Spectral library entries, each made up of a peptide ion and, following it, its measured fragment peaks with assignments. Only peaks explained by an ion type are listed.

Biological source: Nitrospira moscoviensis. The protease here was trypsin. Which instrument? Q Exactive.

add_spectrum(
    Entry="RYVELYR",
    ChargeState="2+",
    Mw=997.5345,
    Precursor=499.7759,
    Mz=[72.08, 84.05, 86.10, 102.06, 112.09, 136.08, 157.11, 158.09, 175.12, 303.15, 321.16, 451.27, 491.26, 531.26, 548.28, 580.31, 633.37, 644.34, 661.37, 679.38, 796.44, 824.43, 842.44],
    rel=[651, 159, 817, 80, 309, 999, 213, 339, 933, 88, 201, 178, 407, 148, 404, 76, 102, 115, 279, 187, 125, 103, 272],
    ion=["Imm-V", "Imm-E-H2O", "Imm-L/I", "Imm-E", "Imm-R-NH3", "Imm-Y", "y1-H2O", "y1-NH3", "y1", "b2-NH3", "y2-NH3", "y3", "prec-NH3++", "b4-NH3", "b4", "y4", "a5", "b5-NH3", "b5", "y5", "a6", "b6", "y6"]
)
Probability correct: 99%

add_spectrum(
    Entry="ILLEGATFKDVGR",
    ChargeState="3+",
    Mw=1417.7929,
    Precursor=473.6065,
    Mz=[102.06, 120.08, 158.09, 159.08, 175.12, 187.07, 199.18, 215.14, 227.18, 232.14, 243.14, 258.11, 300.16, 331.21, 411.73, 446.24, 475.76, 531.27, 540.28, 574.33, 596.82, 721.40, 822.45, 950.51, 1079.55],
    rel=[103, 388, 64, 111, 374, 159, 999, 363, 341, 101, 153, 65, 144, 493, 57, 267, 142, 164, 92, 251, 73, 192, 199, 306, 148],
    ion=["Imm-E", "Imm-F", "y1-NH3", "int. EG-CO", "y1", "int. EG", "a2", "int. LE-CO", "b2", "y2", "int. LE", "int. EGA", "int. LEG", "y3", "y7++", "y4", "y9++", "y10-H2O++", "y10++", "y5", "y11++", "y6", "y7", "y9", "y10"]
)
Probability correct: 99%

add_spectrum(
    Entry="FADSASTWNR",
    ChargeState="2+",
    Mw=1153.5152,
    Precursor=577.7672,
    Mz=[112.09, 120.08, 141.07, 158.09, 159.08, 175.12, 187.07, 191.12, 219.11, 272.13, 274.10, 334.14, 663.32, 734.35, 821.39, 936.41, 1007.45],
    rel=[59, 999, 29, 50, 36, 225, 26, 400, 208, 23, 34, 60, 142, 83, 109, 193, 51],
    ion=["Imm-R-NH3", "Imm-F", "int. SA-H2O", "y1-NH3", "int. SA", "y1", "int. AD", "a2", "b2", "y2-NH3", "int. ADS", "b3", "y5", "y6", "y7", "y8", "y9"]
)
Probability correct: 99%

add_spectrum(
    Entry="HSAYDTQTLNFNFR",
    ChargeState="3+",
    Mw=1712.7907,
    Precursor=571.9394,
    Mz=[120.08, 136.08, 158.09, 175.12, 187.14, 212.10, 215.14, 225.10, 228.13, 230.11, 234.12, 262.12, 296.14, 305.16, 322.19, 329.14, 419.20, 431.20, 436.23, 459.20, 556.21, 574.23, 583.30, 657.26, 675.28, 680.31, 697.34, 785.33, 803.33, 810.43, 886.37, 911.48],
    rel=[999, 213, 78, 307, 199, 72, 65, 308, 70, 61, 68, 125, 99, 95, 95, 74, 95, 55, 132, 179, 59, 329, 252, 157, 118, 106, 690, 49, 94, 213, 111, 231],
    ion=["Imm-F", "Imm-Y", "y1-NH3", "y1", "int. TL-CO", "int. TQ-H2O", "int. TL", "b2", "int. LN", "int. TQ", "int. NF-CO", "int. NF", "b3", "y2-NH3", "y2", "b6-H2O++", "y3-NH3", "a4", "y3", "b4", "b5-H2O", "b5", "y4", "b6-H2O", "b6", "y5-NH3", "y5", "b7-H2O", "b7", "y6", "b8-H2O", "y7"]
)
Probability correct: 99%

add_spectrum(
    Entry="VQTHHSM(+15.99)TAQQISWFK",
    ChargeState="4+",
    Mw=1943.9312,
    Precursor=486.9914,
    Mz=[147.11, 159.09, 200.14, 211.11, 228.13, 276.17, 277.16, 294.18, 329.18, 419.19, 460.71, 469.71, 480.26, 496.23, 505.23, 567.29, 680.38, 1009.46],
    rel=[738, 293, 333, 180, 603, 131, 114, 999, 93, 127, 252, 309, 182, 143, 235, 985, 179, 120],
    ion=["y1", "Imm-W", "a2", "b2-NH3", "b2", "y2-H2O", "y2-NH3", "y2", "b3", "b7++", "b8-H2O++", "b8++", "y3", "b9-H2O++", "b9++", "y4", "y5", "b9"]
)
Probability correct: 99%